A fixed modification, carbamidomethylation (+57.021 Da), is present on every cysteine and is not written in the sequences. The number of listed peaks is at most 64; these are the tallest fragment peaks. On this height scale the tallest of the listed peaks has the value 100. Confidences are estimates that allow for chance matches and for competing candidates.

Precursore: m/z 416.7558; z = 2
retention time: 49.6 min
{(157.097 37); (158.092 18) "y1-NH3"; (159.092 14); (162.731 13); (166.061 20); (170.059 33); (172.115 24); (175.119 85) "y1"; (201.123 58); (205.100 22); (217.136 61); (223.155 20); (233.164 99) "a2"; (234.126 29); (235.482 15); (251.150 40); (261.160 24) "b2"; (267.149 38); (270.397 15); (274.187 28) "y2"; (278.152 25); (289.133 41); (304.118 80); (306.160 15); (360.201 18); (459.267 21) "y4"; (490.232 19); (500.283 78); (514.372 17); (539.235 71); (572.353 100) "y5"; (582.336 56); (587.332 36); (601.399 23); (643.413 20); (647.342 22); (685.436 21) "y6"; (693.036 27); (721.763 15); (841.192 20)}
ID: FLLNAVR
Match confidence: 0.98
Formula: C39H65N11O9
Calculated monoisotopic mass: 831.4967 Da
Error: +0.4 ppm
Share of listed intensity explained: 28%
Backbone bonds with an ion: 5 of 6
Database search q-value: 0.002
Precursor neutral mass: 831.497 Da

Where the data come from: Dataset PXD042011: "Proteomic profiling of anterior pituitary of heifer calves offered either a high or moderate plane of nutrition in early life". Organism: Bos taurus. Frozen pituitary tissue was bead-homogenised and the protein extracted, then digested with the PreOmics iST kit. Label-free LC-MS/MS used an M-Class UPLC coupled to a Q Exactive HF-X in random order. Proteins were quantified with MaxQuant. The proteins underwent trypsin digestion. Fragmentation | HCD.